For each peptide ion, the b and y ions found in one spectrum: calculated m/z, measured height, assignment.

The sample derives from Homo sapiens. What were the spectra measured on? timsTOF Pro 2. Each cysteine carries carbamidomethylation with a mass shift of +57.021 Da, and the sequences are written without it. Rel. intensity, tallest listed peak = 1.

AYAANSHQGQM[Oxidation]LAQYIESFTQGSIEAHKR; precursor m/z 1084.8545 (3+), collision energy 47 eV
491.225=0.55 (b5)
511.310=0.22 (y4)
588.249=1.00 (b11^2)
897.490=0.20 (y8)
1028.454=0.33 (b10)
1114.507=0.58 (b20^2)
1126.596=0.42 (y10)
1288.574=0.35 (b12)
1489.739=0.21 (y13)

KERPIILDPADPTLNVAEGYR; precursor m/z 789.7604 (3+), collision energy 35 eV
395.204=0.57 (y3)
483.293=1.00 (b8^2)
524.246=0.14 (y4)
560.293=0.23 (y10^2)
567.338=0.29 (b10^2)
595.283=0.25 (y5)
617.807=0.30 (y11^2)
624.851=0.40 (b11^2)
694.352=0.30 (y6)
701.852=0.34 (y13^2)
723.901=0.34 (b13^2)
737.467=0.21 (b6)
759.365=0.24 (y14^2)
780.443=0.33 (b14^2)
808.395=0.47 (y7)
837.465=0.24 (b15^2)
850.551=0.19 (b7)
886.999=0.31 (b16^2)
921.479=0.36 (y8)
965.578=0.31 (b8)
1022.527=0.34 (y9)
1097.081=0.23 (b20^2)
1119.579=0.17 (y10)
1133.668=0.36 (b10)
1248.695=0.32 (b11)
1402.696=0.25 (y13)
1517.723=0.20 (y14)

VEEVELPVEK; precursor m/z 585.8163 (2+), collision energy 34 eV
229.118=0.42 (b2)
276.155=0.34 (y2)
358.161=1.00 (b3)
375.224=0.42 (y3)
457.229=0.31 (b4)
472.277=0.89 (y4)
585.361=0.73 (y5)
586.272=0.24 (b5)
714.403=0.78 (y6)
796.409=0.37 (b7)
813.472=0.43 (y7)
942.514=0.67 (y8)
1071.557=0.30 (y9)

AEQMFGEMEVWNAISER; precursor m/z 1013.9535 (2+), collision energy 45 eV
304.162=0.43 (y2)
329.146=0.41 (b3)
391.194=0.60 (y3)
460.186=0.49 (b4)
504.278=0.34 (y4)
575.315=0.34 (y5)
607.254=0.36 (b5)
664.276=0.20 (b6)
689.358=0.46 (y6)
793.319=0.27 (b7)
875.437=1.00 (y7)
974.505=0.40 (y8)
1053.402=0.40 (b9)
1103.548=0.24 (y9)
1152.470=0.29 (b10)
1234.589=0.08 (y10)
1420.653=0.24 (y12)
1523.629=0.31 (b13)
1567.721=0.18 (y13)
1698.761=0.18 (y14)